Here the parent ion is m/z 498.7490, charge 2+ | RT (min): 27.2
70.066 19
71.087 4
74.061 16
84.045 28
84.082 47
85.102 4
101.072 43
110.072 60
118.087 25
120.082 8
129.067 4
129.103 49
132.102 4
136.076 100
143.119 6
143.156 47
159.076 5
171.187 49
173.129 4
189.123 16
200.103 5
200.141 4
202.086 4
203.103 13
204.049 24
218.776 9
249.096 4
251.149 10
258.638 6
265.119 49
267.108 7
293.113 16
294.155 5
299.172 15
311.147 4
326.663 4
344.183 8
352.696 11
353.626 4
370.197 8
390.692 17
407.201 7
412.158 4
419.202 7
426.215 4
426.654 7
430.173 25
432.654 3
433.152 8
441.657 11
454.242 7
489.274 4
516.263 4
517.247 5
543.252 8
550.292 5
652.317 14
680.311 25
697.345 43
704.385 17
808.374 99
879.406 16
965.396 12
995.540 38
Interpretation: YEHIHQAV 0.99
Modified residues: none; Calculated monoisotopic mass: 995.4825 Da; Matched intensity: 54%; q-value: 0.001; Species: Homo sapiens; Stretches of unproven order: Y1-E2
Annotation:
- imm(Y), 136.076
- b6, 808.374
- imm(H), 110.072
- a2, 265.119
- imm(Q), 101.072
- imm(E-H2O), 84.045
- y1, 118.087
- b5, 680.311
- b3, 430.173
- y6, 704.385
- y2, 189.123
- b7, 879.406
- b2, 293.113
- y3-H2O, 299.172
- a5, 652.317
- y6 2+, 352.696
- internal HI, 251.149
- y6-NH3 2+, 344.183
- b4, 543.252
- internal EH, 267.108
- y4, 454.242
- internal QA, 200.103
- b3-H2O, 412.158
- internal EH-H2O, 249.096

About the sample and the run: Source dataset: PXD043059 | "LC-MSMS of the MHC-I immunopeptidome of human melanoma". The sample under study is from Homo sapiens. Conditions of this sample: extract: MHC class I immunoprecipitated peptides. No protease digestion was performed before the peptides were measured. The instrument was orbitrap.